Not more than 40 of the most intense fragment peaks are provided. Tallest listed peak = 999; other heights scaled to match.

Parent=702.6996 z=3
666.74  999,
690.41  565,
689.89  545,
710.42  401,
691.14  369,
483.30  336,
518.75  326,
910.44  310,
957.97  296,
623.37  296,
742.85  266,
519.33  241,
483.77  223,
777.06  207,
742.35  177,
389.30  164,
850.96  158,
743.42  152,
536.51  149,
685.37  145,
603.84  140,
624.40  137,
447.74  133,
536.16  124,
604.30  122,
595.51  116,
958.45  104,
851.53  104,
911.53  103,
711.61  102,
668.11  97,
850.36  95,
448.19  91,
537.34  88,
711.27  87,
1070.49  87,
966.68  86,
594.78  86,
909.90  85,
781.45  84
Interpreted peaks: y3 (389.30), b6^2 (483.30), y4-17 (519.33), y5 (623.37), y5 isotope (624.40), b10-18^2 or y13-18^2 (689.89), y6 or b3 (710.42), b11^2 (742.35), b12-18^2 (777.06), b4 (781.45), b14^2 (909.90), b15^2 (966.68), y9 (1070.49)
First choice: [+304.2071]-EFEALAAC[+57.0215]TVSSFTLR
Confidence: good
Modified residues: a TMTpro tag on the N-terminus and carbamidomethylation on C8; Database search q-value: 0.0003; Protein: Carrier domain-containing protein (KY5_2298c, A0A291Q723); Protein positions: 2497-2512; Protein's organism: Streptomyces formicae; Residues whose order the peaks leave open: E1-A4, L5-A6, C8-S11, S12-F13

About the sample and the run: Sample species: Streptomyces formicae. Conditions of this sample: material: whole-cell biomass; medium: SFM agar; time: 5 days growth. The proteins had been digested by trypsin. Acquired on Orbitrap Eclipse with CID. Fragment m/z values are accurate only to about 0.5.